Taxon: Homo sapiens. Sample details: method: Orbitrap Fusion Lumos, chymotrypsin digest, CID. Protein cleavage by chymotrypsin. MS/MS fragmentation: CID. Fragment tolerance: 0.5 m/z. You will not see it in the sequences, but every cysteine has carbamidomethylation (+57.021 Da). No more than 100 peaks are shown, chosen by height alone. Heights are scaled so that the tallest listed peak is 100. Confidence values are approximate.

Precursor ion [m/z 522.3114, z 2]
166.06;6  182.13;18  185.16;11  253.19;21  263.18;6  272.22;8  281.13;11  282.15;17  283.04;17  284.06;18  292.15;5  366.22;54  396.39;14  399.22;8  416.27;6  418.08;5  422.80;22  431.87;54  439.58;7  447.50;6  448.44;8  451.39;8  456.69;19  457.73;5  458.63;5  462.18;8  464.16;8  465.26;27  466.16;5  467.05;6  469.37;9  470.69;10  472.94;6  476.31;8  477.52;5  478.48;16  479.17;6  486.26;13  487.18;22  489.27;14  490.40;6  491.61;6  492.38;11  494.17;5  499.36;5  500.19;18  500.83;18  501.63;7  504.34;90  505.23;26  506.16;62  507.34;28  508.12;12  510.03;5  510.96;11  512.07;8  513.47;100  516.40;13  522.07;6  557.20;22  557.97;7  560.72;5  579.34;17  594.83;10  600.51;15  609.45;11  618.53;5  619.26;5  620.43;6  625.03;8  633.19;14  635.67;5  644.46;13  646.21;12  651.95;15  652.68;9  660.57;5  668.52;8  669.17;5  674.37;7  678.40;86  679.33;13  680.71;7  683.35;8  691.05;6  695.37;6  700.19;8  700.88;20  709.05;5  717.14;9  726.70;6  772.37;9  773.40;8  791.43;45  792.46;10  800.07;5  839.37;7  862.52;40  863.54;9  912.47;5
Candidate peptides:
- LASPPLVIAY: high
Formula: C51H82N10O13
Theoretical neutral mass: 1042.6063 Da
Explained intensity: 32%
Measured neutral mass: 1042.608 Da
Order not shown by the fragments: L1-A2, P4-L6
Peak assignments: 182.13 -> y1; 253.19 -> y2; 366.22 -> y3; 465.26 -> y4; 772.37 -> y7; 185.16 -> b2; 272.22 -> b3; 579.34 -> b6; 678.40 -> b7; 791.43 -> b8; 862.52 -> b9; 912.47 -> y9-H2O; 513.47 -> precursor-H2O²⁺; 679.33 -> b7 M+1; 792.46 -> b8 M+1; 863.54 -> b9 M+1